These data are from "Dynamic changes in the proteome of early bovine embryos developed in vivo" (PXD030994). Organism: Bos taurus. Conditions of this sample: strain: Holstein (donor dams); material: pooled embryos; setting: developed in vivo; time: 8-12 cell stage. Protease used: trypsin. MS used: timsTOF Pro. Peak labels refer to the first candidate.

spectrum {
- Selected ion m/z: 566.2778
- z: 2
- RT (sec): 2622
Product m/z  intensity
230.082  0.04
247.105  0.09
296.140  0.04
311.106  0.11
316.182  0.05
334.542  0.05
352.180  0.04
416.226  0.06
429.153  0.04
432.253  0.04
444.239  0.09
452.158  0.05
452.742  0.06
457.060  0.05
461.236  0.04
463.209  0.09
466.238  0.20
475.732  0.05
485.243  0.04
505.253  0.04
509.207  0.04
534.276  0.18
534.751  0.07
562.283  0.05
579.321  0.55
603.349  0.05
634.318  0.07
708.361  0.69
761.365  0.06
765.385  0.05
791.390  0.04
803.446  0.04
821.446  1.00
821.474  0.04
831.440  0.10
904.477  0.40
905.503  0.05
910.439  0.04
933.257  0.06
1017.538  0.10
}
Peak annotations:
466.24: y3
579.32: y4
708.36: y5
821.45: y6
311.11: b2
904.48: y7-CH4SO
247.11: b2-CH4SO
534.28: precursor-CH4SO^2+
Candidate: YM(+15.99)LELYQR, 99%
Molecular formula: C51H78N12O15S; Monoisotopic mass: 1130.5430 Da; Precursor error: -1.8 ppm; Share of listed intensity explained: 65%